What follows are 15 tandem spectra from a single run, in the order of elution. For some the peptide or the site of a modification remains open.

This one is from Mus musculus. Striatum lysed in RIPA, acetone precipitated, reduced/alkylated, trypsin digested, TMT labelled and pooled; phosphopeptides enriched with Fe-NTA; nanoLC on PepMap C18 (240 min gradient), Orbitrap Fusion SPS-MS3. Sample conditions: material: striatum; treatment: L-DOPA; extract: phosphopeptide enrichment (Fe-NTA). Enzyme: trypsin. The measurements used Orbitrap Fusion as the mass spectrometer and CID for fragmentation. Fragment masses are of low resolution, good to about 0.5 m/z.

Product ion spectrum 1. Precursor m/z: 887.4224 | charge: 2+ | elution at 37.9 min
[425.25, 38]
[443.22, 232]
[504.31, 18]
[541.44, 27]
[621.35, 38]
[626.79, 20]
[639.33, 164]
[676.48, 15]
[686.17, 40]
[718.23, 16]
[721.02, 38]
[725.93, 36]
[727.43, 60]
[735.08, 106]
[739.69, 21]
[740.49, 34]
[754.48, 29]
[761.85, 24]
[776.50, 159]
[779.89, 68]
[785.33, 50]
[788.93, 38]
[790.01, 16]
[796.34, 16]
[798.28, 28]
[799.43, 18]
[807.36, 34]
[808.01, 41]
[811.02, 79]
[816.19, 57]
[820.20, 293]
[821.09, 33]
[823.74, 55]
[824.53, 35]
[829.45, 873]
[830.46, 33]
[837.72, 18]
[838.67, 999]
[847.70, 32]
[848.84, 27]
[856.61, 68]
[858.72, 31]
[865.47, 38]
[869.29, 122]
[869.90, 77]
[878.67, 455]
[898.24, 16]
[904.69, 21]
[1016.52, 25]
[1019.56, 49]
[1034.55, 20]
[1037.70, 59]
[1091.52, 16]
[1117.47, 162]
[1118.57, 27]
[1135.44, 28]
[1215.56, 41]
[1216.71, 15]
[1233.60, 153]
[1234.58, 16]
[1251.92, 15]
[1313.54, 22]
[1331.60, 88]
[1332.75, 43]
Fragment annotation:
639.33: y6
740.49: y7
1034.55: b8
1135.44: b9
1331.60: b11
425.25: y4-H2O
621.35: y6-H2O
1215.56: y12-H2O
865.47: b7-H3PO4
1016.52: b8-H2O
1117.47: b9-H2O
1313.54: b11-H2O
776.50: b13-H2O 2+
779.89: b14-H3PO4 2+
443.22: y4 or b3-H3PO4
1233.60: y12 or b11-H3PO4
838.67: p-H3PO4 2+
878.67: p-H2O 2+
1216.71: y12-H2O M+1
1332.75: b11 M+1
Best match: (tmt)-GSS(ph)PTHSATPVHTSV - fair; (tmt)-GSSPTHS(ph)ATPVHTSV - speculative; (tmt)-GSSPT(ph)HSATPVHTSV - speculative
The site of the modification is ambiguous.
From protein: Phosphatidylinositol-3-phosphate phosphatase MTMR1 (Mtmr1, Q9Z2C4)
Species: Mus musculus

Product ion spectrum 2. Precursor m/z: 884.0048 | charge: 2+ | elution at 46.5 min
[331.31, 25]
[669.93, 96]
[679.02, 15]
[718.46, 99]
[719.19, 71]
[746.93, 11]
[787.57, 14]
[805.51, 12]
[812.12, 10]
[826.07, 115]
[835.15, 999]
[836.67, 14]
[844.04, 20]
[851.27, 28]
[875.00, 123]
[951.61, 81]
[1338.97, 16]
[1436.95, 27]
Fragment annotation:
718.46: y5
1436.95: y9
719.19: y9 2+
331.31: b1
787.57: y6-H3PO4
1338.97: y9-H3PO4
669.93: y9-H3PO4 2+
951.61: b5-H3PO4
835.15: p-H3PO4 2+
875.00: p-H2O 2+
Best match: (tmt)-TPPK(tmt)S(ph)PSASK(tmt) - good
Cleavages seen: 2 of 9
From protein: Microtubule-associated protein tau (Mapt, P10637)
Species: Mus musculus

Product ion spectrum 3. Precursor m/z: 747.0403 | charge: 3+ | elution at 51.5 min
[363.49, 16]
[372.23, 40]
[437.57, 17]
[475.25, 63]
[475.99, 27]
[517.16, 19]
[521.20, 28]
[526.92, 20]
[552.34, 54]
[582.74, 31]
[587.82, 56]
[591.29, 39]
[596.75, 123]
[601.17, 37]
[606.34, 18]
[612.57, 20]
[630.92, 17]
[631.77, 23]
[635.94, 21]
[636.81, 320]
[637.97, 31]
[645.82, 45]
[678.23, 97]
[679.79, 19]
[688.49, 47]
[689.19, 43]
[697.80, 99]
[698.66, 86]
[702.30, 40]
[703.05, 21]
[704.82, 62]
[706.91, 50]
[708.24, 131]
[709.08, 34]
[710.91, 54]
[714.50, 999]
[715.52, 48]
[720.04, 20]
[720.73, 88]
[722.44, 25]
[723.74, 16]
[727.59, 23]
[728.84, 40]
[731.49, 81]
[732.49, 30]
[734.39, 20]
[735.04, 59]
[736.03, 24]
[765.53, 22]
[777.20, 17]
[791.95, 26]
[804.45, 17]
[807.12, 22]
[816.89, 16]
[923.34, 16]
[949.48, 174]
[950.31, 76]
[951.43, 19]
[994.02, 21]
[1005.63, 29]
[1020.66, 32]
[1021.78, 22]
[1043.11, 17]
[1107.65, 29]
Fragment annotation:
591.29: y4
678.23: y5
765.53: y6
949.48: y8
475.25: y8 2+
1020.66: y9
1107.65: y10
372.23: b3-H3PO4 2+
596.75: b7-H3PO4 2+
636.81: b7-H2O 2+
714.50: p-H3PO4 3+
950.31: y8 M+1
1021.78: y9 M+1
Best match: (tmt)-K(tmt)SS(ph)MC(cam)SAPSSSGSAK(tmt) - tentative; (tmt)-K(tmt)S(ph)SMC(cam)SAPSSSGSAK(tmt) - speculative; (tmt)-K(tmt)SSMC(cam)S(ph)APSSSGSAK(tmt) - speculative
The site of the modification is ambiguous.
From protein: MTSS I-BAR domain containing 2 (Mtss2, F7D291)
Species: Mus musculus

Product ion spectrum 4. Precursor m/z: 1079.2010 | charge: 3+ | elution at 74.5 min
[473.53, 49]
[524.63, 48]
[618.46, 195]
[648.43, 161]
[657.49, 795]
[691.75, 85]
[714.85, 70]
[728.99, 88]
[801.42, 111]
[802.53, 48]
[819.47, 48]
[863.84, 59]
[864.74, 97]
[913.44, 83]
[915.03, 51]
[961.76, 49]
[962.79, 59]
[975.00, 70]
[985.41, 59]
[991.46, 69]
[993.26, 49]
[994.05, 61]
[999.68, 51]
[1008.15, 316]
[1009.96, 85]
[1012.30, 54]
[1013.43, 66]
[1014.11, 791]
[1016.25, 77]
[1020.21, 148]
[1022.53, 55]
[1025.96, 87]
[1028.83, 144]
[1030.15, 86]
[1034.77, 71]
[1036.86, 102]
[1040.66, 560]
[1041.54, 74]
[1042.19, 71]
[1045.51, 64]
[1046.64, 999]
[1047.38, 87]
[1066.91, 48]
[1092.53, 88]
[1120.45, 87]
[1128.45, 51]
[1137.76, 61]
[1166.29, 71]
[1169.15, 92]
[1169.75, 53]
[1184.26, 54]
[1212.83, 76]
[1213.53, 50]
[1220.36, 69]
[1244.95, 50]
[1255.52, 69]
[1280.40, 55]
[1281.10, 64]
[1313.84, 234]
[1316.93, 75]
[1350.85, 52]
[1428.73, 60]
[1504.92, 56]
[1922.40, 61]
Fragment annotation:
473.53: y2
1313.84: y8
657.49: y8 2+
1428.73: y9
1169.15: y15 2+
618.46: b4
801.42: b6-H3PO4
985.41: b8-H3PO4
1030.15: b15-H2O 2+
1025.96: b16-H3PO4 2+
1120.45: y14 2+ or y15-H3PO4 2+
1046.64: p-H3PO4 3+
802.53: b6-H3PO4 M+1
Best match: (tmt)-ATTDNS(ph)PSS(ph)K(tmt)AEDGPAK(tmt)EEPK(tmt) - speculative; (tmt)-ATTDNS(ph)PS(ph)SK(tmt)AEDGPAK(tmt)EEPK(tmt) - speculative; (tmt)-ATTDNSPS(ph)S(ph)K(tmt)AEDGPAK(tmt)EEPK(tmt) - speculative
The site of the modification is ambiguous.
From protein: Neuromodulin (Gap43, P06837)
Species: Mus musculus

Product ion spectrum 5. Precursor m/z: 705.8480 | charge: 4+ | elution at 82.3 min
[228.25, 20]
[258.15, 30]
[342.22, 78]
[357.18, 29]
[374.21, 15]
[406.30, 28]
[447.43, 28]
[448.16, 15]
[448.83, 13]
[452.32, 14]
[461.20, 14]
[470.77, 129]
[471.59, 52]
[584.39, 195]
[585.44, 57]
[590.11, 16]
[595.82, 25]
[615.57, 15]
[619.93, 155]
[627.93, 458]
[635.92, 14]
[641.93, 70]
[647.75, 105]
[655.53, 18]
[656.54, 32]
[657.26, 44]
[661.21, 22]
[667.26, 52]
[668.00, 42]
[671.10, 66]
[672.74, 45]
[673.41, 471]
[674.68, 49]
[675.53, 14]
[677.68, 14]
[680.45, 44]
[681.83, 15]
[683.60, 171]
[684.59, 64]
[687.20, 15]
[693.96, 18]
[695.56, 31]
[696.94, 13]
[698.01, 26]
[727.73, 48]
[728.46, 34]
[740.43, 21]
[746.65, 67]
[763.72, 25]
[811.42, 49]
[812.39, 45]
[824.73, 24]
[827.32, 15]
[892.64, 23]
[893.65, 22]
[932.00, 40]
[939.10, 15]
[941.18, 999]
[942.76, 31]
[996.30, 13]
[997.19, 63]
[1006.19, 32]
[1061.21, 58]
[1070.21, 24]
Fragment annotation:
619.93: y8 2+
763.72: y11 2+
941.18: y14 2+
627.93: y14 3+
584.39: b4
683.60: b5
811.42: b6
470.77: b7 2+
585.44: b4 M+1
684.59: b5 M+1
Best match: (tmt)-GSPIVQEPEEASEPK(tmt)EESS(ph)PR - fair; (tmt)-GSPIVQEPEEASEPK(tmt)EES(ph)SPR - speculative
The site of the modification is ambiguous.
From protein: Ankyrin-2 (Ank2, Q8C8R3)
Species: Mus musculus

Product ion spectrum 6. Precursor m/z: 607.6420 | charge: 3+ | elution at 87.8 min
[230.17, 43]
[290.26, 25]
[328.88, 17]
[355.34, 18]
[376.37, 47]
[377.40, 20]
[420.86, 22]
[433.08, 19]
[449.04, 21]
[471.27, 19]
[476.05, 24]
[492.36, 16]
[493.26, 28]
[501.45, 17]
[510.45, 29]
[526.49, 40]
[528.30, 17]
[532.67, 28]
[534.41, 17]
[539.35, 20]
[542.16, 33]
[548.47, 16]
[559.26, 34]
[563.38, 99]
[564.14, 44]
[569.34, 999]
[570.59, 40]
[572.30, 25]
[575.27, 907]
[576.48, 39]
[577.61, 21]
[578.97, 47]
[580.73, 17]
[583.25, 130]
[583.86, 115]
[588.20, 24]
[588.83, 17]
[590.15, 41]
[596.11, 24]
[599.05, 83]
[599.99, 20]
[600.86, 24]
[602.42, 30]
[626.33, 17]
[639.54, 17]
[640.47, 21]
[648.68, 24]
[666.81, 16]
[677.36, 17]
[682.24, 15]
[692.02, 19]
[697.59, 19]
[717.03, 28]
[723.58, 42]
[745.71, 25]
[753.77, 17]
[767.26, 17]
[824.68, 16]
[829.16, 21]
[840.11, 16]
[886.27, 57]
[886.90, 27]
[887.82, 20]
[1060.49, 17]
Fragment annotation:
290.26: y2
420.86: y7 2+
539.35: b3
717.03: b11 2+
583.25: b9-H2O 2+ or b9-NH3 2+
575.27: p-H3PO4 3+
Best match: (tmt)-LPVSS(ph)STSNLHVDR - tentative; (tmt)-LPVSSS(ph)TSNLHVDR - speculative; (tmt)-LPVS(ph)SSTSNLHVDR - speculative
The site of the modification is ambiguous.
From protein: Tetratricopeptide repeat protein 7B (Ttc7b, E9Q6P5)
Species: Mus musculus

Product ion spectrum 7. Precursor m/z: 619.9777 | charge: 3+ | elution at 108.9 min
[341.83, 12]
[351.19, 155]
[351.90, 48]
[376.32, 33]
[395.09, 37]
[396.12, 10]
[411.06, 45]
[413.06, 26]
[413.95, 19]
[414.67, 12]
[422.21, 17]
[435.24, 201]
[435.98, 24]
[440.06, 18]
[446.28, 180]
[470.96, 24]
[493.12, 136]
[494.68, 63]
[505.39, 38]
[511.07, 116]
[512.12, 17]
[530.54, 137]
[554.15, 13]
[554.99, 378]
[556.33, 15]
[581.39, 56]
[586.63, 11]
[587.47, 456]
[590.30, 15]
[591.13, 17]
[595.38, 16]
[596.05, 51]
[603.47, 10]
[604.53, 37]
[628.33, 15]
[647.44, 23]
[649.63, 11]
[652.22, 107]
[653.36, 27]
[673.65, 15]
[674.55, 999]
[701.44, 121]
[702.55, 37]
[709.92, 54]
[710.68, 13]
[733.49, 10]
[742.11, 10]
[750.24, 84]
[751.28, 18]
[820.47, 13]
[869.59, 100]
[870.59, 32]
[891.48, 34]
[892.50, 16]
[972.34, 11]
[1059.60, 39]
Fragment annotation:
376.32: y1
505.39: y2
604.53: y3
701.44: y4
351.19: y4 2+
869.59: y6
435.24: y6 2+
470.96: y7 2+
554.99: y9 2+
674.55: y12 2+
709.92: y13 2+
511.07: b4
750.24: b7
413.06: b4-H3PO4
493.12: b4-H2O
652.22: b7-H3PO4
411.06: b9-H3PO4 2+
891.48: b10-H3PO4
446.28: b10-H3PO4 2+
494.68: b11-H3PO4 2+
1059.60: b12-H3PO4
530.54: b12-H3PO4 2+
587.47: p-H3PO4 3+
512.12: b4 M+1
653.36: b7-H3PO4 M+1
702.55: y4 M+1
751.28: b7 M+1
870.59: y6 M+1
892.50: b10-H3PO4 M+1
Best match: (ac)-S(ph)ETAPAAPAAPAPVEK(tmt) - good; (ac)-SET(ph)APAAPAAPAPVEK(tmt) - speculative
The site of the modification is ambiguous.
Cleavages seen: 9 of 15
From protein: Histone H1.3 (H1-3, P43277)
Species: Mus musculus

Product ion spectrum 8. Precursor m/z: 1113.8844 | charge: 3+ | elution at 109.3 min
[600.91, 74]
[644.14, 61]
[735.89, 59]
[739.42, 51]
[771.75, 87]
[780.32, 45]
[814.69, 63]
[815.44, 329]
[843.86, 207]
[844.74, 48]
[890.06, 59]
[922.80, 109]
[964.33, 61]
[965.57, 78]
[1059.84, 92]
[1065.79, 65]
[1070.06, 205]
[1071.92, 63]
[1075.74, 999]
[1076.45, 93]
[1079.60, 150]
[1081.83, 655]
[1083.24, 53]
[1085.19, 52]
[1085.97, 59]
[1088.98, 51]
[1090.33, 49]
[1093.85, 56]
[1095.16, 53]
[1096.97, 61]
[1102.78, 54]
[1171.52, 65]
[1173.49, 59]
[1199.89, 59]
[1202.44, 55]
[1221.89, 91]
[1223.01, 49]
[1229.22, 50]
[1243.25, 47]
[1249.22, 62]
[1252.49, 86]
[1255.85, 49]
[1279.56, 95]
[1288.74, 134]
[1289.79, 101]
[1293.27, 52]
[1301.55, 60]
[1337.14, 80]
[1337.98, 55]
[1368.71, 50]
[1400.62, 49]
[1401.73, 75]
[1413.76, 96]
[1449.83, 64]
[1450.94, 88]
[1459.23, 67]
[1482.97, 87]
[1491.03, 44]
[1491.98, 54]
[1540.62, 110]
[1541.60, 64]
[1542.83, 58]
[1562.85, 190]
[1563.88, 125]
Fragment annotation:
739.42: y6
1400.62: y12
1199.89: b7
843.86: b12 2+
1337.14: b21 2+
1076.45: b16-H2O 2+
1252.49: b20-H3PO4 2+
1491.03: b24-H3PO4 2+
Best match: (tmt)-TTSK(tmt)PLISVTAQSS(ph)TESTQDAYQDSR - speculative; (tmt)-TTSK(tmt)PLISVTAQS(ph)STESTQDAYQDSR - speculative; (tmt)-TTSK(tmt)PLISVTAQSSTES(ph)TQDAYQDSR - speculative; (tmt)-TTSK(tmt)PLISVTAQSSTEST(ph)QDAYQDSR - speculative
The site of the modification is ambiguous.

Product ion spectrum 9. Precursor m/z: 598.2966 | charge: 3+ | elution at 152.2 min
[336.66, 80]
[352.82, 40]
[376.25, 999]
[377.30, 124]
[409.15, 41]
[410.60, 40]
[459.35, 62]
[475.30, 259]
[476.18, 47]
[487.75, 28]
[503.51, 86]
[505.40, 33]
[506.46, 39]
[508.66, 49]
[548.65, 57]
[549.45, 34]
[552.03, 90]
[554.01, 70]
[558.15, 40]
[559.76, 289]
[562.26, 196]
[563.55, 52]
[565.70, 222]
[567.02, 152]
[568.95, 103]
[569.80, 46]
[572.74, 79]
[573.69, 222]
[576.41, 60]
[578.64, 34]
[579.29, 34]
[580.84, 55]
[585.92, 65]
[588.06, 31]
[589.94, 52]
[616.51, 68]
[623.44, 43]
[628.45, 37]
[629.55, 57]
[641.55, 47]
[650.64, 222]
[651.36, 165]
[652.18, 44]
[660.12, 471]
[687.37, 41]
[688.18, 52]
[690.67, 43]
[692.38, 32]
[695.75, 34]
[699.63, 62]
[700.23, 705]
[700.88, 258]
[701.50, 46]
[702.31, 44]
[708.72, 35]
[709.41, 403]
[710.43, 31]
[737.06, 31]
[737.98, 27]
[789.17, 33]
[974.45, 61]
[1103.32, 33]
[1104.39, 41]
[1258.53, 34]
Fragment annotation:
376.25: y1
475.30: y2
562.26: y3
579.29: b3
974.45: b6
487.75: b6 2+
1103.32: b7
552.03: b7 2+
660.12: b9 2+
709.41: b10 2+
503.51: b7-H3PO4 2+
567.02: b8-H3PO4 2+
650.64: b9-H2O 2+
700.23: b10-H2O 2+
565.70: p-H3PO4 3+
377.30: y1 M+1
476.18: y2 M+1
Best match: (tmt)-SDFS(ph)DLEQSVK(tmt) - good
Cleavages seen: 6 of 10
From protein: Semaphorin-4D (Sema4d, O09126)
Species: Mus musculus

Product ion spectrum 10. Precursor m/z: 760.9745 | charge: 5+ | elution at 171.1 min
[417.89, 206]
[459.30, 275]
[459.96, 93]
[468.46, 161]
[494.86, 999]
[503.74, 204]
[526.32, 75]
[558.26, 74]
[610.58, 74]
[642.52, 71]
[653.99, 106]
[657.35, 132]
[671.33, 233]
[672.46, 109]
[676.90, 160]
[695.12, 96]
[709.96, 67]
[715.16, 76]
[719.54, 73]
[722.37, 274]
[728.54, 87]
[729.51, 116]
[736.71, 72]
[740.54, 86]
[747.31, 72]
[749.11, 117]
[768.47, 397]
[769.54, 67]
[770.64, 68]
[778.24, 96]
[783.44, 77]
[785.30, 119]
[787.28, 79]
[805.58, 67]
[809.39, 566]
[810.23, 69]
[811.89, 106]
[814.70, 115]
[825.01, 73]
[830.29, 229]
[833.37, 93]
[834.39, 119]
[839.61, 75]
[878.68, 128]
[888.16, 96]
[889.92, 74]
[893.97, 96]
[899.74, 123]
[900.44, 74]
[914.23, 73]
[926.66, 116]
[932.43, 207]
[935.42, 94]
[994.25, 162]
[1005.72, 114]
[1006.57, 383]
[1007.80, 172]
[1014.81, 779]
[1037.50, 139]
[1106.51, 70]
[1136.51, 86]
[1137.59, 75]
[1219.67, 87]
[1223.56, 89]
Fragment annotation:
526.32: y4
722.37: y6
809.39: y7
1037.50: y9
1014.81: y19 2+
558.26: b4
671.33: b5
834.39: b6
935.42: b7
1006.57: b8
1106.51: y10-H2O
672.46: b5 M+1
810.23: y7 M+1
Best match: (tmt)-SSPGLYTAPVQDSLQPTAVSPTYSSDISPVS(ph)PSR - fair; (tmt)-SSPGLYTAPVQDSLQPTAVSPTYSSDISPVSPS(ph)R - speculative
The site of the modification is ambiguous.
From protein: Synaptopodin (Synpo, Q8CC35)
Species: Mus musculus

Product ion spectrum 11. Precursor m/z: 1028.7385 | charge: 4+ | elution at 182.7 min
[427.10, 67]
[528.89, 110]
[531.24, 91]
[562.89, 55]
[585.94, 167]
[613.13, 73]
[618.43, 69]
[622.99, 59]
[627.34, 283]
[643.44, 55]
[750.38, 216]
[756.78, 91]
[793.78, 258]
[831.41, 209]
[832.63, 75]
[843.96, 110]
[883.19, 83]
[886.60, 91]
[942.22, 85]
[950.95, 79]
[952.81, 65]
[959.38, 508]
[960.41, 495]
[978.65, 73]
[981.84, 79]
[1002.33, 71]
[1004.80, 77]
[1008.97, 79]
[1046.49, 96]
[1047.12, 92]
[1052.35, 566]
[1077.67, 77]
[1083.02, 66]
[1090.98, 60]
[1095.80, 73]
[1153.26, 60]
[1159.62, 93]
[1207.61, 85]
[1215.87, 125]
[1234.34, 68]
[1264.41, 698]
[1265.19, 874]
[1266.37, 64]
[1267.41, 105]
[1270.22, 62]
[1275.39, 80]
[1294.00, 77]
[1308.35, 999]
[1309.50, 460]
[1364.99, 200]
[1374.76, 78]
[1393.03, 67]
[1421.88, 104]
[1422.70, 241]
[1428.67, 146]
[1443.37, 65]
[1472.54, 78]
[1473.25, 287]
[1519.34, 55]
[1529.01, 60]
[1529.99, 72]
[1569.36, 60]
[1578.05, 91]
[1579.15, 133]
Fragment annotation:
1077.67: y9
1275.39: y11
1215.87: y23 2+
1264.41: y24 2+
1421.88: y27 2+
1529.01: y29 2+
831.41: b5
959.38: b6
528.89: b7 2+
952.81: y18-H3PO4 2+
Best match: (tmt)-QEESQQPLTDLSPAGVTVLGAFGDS(ph)PTPTPDHEEPR - tentative; (tmt)-QEESQQPLTDLSPAGVTVLGAFGDSPT(ph)PTPDHEEPR - speculative; (tmt)-QEESQQPLTDLSPAGVTVLGAFGDSPTPT(ph)PDHEEPR - speculative
The site of the modification is ambiguous.
From protein: PILR alpha-associated neural protein (Pianp, Q6P1B3)
Species: Mus musculus

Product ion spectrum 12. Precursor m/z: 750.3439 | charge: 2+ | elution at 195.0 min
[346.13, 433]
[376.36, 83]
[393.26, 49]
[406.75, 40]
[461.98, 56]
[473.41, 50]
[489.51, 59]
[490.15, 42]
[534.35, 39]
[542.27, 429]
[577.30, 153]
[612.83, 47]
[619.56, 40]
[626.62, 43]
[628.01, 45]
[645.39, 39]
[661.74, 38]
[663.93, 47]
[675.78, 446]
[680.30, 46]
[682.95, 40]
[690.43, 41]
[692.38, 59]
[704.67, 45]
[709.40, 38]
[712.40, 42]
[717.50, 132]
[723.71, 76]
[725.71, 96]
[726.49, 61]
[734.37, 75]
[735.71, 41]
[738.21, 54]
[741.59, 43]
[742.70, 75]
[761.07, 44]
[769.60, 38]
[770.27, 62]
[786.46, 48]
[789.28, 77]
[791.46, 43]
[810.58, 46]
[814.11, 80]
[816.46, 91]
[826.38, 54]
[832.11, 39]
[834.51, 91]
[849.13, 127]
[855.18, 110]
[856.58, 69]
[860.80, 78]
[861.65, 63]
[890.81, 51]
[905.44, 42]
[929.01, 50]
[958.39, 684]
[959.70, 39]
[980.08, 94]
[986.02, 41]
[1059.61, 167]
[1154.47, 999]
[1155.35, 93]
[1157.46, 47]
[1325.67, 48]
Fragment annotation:
346.13: y3
542.27: y5
905.44: y8
958.39: b6
1154.47: b8
577.30: b3-H2O
734.37: a4
1155.35: b8 M+1
Best match: (tmt)-S(ph)PTS(ph)PVPVPVM - fair; (tmt)-SPT(ph)S(ph)PVPVPVM - speculative
The site of the modification is ambiguous.
From protein: Protein kinase C gamma type (Prkcg, P63318)
Species: Mus musculus

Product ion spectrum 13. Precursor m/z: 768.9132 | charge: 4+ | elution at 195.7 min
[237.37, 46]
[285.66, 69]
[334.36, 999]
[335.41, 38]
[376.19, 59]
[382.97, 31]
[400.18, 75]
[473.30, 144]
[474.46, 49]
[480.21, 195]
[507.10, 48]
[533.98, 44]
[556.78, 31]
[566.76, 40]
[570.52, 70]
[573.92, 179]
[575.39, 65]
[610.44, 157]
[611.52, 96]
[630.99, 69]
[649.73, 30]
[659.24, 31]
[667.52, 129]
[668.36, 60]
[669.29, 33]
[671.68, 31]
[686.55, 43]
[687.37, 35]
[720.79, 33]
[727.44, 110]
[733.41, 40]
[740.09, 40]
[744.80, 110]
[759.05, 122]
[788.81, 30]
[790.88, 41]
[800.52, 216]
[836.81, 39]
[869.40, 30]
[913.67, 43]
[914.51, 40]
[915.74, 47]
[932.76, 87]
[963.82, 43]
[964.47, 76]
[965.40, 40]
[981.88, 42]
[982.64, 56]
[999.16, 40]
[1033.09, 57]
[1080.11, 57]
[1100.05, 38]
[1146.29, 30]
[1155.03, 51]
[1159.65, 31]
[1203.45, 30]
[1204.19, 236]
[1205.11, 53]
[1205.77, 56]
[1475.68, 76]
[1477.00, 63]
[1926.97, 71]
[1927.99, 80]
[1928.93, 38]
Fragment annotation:
376.19: y1
473.30: y2
237.37: y2 2+
570.52: y3
285.66: y3 2+
667.52: y4
334.36: y4 2+
573.92: y9 2+
400.18: b2
610.44: b4
1926.97: b16
744.80: p-H3PO4 4+
474.46: y2 M+1
668.36: y4 M+1
1927.99: b16 M+1
Best match: (tmt)-GIPLPTGDTS(ph)PEPELLPGDPLPPPK(tmt) - fair; (tmt)-GIPLPTGDT(ph)SPEPELLPGDPLPPPK(tmt) - speculative; (tmt)-GIPLPT(ph)GDTSPEPELLPGDPLPPPK(tmt) - speculative
The site of the modification is ambiguous.
From protein: Eukaryotic translation initiation factor 3 subunit G (Eif3g, Q9Z1D1)
Species: Mus musculus

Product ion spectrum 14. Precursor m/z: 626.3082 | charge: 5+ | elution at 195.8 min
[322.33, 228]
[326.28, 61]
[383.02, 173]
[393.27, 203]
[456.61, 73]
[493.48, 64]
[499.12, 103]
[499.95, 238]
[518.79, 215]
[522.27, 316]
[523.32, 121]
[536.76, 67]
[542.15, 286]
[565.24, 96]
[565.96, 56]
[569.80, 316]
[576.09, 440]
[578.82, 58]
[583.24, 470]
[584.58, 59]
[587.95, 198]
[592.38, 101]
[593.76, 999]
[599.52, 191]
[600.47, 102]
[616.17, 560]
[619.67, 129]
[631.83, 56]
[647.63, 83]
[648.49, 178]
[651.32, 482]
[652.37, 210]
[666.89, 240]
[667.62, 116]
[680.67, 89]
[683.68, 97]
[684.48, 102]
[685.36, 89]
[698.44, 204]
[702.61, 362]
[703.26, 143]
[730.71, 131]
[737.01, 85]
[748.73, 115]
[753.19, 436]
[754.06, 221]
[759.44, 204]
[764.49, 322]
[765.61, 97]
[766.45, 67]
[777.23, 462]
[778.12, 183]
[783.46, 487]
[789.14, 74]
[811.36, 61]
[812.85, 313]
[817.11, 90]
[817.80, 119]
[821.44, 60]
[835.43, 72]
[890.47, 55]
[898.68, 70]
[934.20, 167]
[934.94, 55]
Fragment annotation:
322.33: y2
393.27: y3
522.27: y4
651.32: y5
326.28: y5 2+
764.49: y6
835.43: y7
737.01: b12 2+
523.32: y4 M+1
652.37: y5 M+1
765.61: y6 M+1
Best match: (tmt)-RLSLESEGANEGATAAPELS(ph)ALEEAFR - tentative; (tmt)-RLSLES(ph)EGANEGATAAPELSALEEAFR - speculative; (tmt)-RLS(ph)LESEGANEGATAAPELSALEEAFR - speculative; (tmt)-RLSLESEGANEGAT(ph)AAPELSALEEAFR - speculative
The site of the modification is ambiguous.
From protein: Tubulin polymerization-promoting protein (Tppp, Q7TQD2)
Species: Mus musculus

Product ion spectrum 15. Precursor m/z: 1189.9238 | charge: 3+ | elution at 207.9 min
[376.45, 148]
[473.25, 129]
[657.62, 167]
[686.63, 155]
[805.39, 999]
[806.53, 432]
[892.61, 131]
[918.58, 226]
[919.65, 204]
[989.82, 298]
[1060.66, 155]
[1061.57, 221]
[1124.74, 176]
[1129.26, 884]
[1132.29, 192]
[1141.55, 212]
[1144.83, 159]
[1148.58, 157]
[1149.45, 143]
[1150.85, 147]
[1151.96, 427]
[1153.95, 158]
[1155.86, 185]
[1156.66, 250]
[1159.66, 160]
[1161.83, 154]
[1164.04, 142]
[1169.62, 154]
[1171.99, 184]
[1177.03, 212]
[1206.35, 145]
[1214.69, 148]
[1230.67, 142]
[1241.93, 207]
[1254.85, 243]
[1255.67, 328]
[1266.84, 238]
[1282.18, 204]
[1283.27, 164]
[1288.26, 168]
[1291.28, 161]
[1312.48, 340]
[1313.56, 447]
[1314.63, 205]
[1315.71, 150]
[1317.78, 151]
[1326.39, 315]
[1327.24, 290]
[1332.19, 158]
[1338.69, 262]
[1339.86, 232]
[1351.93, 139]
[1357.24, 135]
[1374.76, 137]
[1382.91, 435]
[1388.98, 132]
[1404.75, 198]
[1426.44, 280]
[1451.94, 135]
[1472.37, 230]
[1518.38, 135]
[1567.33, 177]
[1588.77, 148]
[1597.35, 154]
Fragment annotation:
376.45: y1
805.39: y5
918.58: y6
989.82: y7
1060.66: y8
1159.66: y9
1374.76: y11
1312.48: b10
1254.85: b21 2+
1214.69: b10-H3PO4
806.53: y5 M+1
Best match: (tmt)-SYSSS(ph)SGSLM(ox)PSLENLDLSQVAAISNDLK(tmt) - speculative; (tmt)-SYSS(ph)SSGSLM(ox)PSLENLDLSQVAAISNDLK(tmt) - speculative; (tmt)-SYS(ph)SSSGSLM(ox)PSLENLDLSQVAAISNDLK(tmt) - speculative; (tmt)-SYSSSS(ph)GSLM(ox)PSLENLDLSQVAAISNDLK(tmt) - speculative
The site of the modification is ambiguous.